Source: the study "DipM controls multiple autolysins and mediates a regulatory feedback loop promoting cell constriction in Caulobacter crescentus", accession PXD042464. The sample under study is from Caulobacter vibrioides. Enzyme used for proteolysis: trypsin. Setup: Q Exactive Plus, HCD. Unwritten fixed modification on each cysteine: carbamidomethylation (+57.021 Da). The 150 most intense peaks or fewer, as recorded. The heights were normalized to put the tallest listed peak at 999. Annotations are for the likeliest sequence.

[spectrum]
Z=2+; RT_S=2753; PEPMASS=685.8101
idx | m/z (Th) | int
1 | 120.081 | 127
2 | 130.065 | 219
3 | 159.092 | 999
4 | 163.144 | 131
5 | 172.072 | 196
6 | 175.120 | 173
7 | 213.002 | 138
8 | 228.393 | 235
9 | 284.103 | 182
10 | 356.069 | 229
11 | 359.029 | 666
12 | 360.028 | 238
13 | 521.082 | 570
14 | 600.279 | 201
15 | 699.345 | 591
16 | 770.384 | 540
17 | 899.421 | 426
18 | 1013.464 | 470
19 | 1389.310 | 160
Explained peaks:
y1 +R 175.12
y4 +DYF 600.28
y5 +V 699.35
y6 +A 770.38
y7 +E 899.42
y8 +N 1013.46
b2 +GN 172.07
imm(F) 120.08
imm(W) 159.09
Suggested sequence: GNWNEAVDYFR
How sure: almost certain, 99%
Other possibilities: none found
PTMs: none
Formula: C62H83N17O19
Theoretical neutral mass: 1369.6051 Da
Precursor mass error: +0.4 ppm
Organism: Caulobacter vibrioides
Neutral mass: 1369.606 Da
Order taken from the database: G1-N2, D8-F10